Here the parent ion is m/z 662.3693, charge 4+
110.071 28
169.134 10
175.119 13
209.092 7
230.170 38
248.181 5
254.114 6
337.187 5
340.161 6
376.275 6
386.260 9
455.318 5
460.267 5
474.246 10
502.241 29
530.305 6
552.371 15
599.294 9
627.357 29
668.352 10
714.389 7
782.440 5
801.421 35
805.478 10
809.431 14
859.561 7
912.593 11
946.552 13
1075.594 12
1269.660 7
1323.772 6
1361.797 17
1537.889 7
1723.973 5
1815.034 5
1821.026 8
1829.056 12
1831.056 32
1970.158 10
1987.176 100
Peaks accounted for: 230.170 (cleaved tag), 801.421 (y7), 627.357 (y5), 502.241 (b5-H2O), 110.071 (immonium H), 552.371 (PPK[+229.1629] internal), 809.431 (b8-H2O), 175.119 (y1), 599.294 (b6-H2O), 859.561 (PPIPPK[+229.1629] internal), 209.092 (b2-H2O), 714.389 (y6), 340.161 (PNQ internal), 530.305 (y4)
Ranked matches: {"EPGVHPPIPPK[+229.1629]PSSPVSSPNQLR": "high, 90%"}
Modified residues: a TMT 6/10/11-plex tag on K11 | Molecular formula: C116[13C]4H193N32[15N]O34 | Calculated monoisotopic mass: 2645.4492 Da | Error: -0.4 ppm | Explained intensity: 42% | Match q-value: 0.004 | From protein: Sciellin (SCEL, O95171) | Protein positions: 183-205 | Protein's organism: Homo sapiens

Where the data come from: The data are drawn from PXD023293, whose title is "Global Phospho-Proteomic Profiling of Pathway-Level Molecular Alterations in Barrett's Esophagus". The sample was prepared from Homo sapiens. Sample details: material: esophageal biopsy; multiplexed: Barrett's esophagus, paired adjacent normal and non-Barrett's control biopsies. Protein cleavage by trypsin. Which instrument? Q Exactive HF-X. Note that fragments of known charge are reported as if singly charged.